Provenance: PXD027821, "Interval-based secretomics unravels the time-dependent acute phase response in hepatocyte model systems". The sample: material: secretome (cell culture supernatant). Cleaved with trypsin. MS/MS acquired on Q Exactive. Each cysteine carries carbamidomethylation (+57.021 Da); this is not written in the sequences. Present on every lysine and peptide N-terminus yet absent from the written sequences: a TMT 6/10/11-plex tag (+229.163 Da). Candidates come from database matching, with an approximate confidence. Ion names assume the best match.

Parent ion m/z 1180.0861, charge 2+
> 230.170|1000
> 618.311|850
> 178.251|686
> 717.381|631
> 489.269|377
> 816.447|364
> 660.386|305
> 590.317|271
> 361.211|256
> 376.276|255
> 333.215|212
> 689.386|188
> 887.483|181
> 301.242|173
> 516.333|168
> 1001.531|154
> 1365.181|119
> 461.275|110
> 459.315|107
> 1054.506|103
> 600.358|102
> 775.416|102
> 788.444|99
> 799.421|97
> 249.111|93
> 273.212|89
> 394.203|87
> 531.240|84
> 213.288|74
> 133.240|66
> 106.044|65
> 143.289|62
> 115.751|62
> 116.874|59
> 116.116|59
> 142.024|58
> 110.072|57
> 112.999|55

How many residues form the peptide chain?
Number of residues: 17.

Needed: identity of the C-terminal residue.
K, that is, lysine.

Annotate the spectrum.
230.170 -> intact tag; 333.215 -> a1+; 361.211 -> b1+; 376.276 -> y1+; 459.315 -> y2-CH4SO+; 461.275 -> a2+; 489.269 -> b2+; 516.333 -> y3-CH4SO+; 590.317 -> a3+; 618.311 -> b3+; 660.386 -> y5-CH4SO+; 689.386 -> a4+; 717.381 -> b4+; 775.416 -> y6-CH4SO+; 799.421 -> b5-NH3+; 816.447 -> b5+; 887.483 -> b6+; 1001.531 -> b7+

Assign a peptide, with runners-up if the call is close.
{"MQEVVANLQYDDGSGM(ox)K": 0.99}

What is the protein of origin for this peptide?
DNA damage-binding protein 1 (DDB1, Q16531), residues 1105 to 1121.

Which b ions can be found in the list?
b1, b2, b3, b4, b5, b6 and b7.